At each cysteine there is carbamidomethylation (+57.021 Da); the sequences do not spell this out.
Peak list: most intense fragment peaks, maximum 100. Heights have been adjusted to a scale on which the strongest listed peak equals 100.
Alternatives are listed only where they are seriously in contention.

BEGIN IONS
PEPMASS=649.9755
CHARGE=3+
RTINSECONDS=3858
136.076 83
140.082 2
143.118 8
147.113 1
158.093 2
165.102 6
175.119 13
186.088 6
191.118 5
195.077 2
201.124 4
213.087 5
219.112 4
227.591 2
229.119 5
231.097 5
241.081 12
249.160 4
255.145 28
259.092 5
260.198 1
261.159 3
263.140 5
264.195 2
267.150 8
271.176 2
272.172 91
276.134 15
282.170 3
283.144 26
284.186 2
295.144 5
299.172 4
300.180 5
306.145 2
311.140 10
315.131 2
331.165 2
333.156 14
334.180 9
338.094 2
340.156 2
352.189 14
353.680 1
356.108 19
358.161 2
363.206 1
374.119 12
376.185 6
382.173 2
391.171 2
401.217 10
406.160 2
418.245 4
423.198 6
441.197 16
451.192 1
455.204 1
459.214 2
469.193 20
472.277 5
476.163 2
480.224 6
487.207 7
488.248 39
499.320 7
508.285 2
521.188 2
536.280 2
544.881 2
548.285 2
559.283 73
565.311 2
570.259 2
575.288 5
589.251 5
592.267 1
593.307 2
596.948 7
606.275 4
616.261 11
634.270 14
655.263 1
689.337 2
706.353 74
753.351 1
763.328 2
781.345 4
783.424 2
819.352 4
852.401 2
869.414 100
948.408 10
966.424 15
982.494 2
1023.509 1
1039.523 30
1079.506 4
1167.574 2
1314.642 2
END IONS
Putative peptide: EEDLFFQGIYFASEPR (prob. 0.99)
Formula: C91H126N20O28; Error: -0.2 ppm; Explained intensity: 83%; Bond coverage: 14 of 15; From protein: Porin (MXAN_5855, Q1D031); Residues: 230-245; Organism: Myxococcus xanthus; Order not shown by the fragments: none
Annotated peaks:
* 175.119 = y1
* 272.172 = y2
* 401.217 = y3
* 488.248 = y4
* 559.283 = y5
* 706.353 = y6
* 353.680 = y6 2+
* 869.414 = y7
* 982.494 = y8
* 1039.523 = y9
* 1167.574 = y10
* 1314.642 = y11
* 259.092 = b2
* 374.119 = b3
* 487.207 = b4
* 634.270 = b5
* 781.345 = b6
* 966.424 = b8
* 1079.506 = b9
* 158.093 = y1-NH3
* 255.145 = y2-NH3
* 689.337 = y6-NH3
* 852.401 = y7-NH3
* 575.288 = y10-H2O 2+
* 241.081 = b2-H2O
* 356.108 = b3-H2O
* 469.193 = b4-H2O
* 616.261 = b5-H2O
* 763.328 = b6-H2O
* 948.408 = b8-H2O
* 231.097 = a2
* 606.275 = a5
* 753.351 = a6
* 186.088 = int(QG)
* 191.118 = int(FA-CO)
* 201.124 = int(DL-CO)
* 219.112 = int(FA)
* 229.119 = int(DL)
* 261.159 = int(LF)
* 267.150 = int(FF-CO)
* 276.134 = int(FQ)
* 283.144 = int(YF-CO)
* 295.144 = int(FF)
* 299.172 = int(QGI)
* 306.145 = int(FAS)
* 311.140 = int(YF)
* 333.156 = int(FQG)
* 358.161 = int(EDL)
* 376.185 = int(DLF)
* 382.173 = int(YFA)
* 480.224 = int(FFQG)
* 136.076 = imm(Y)

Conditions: Organism of origin: Myxococcus xanthus DK 1622. The digestion used trypsin. Instrument of acquisition: Q Exactive.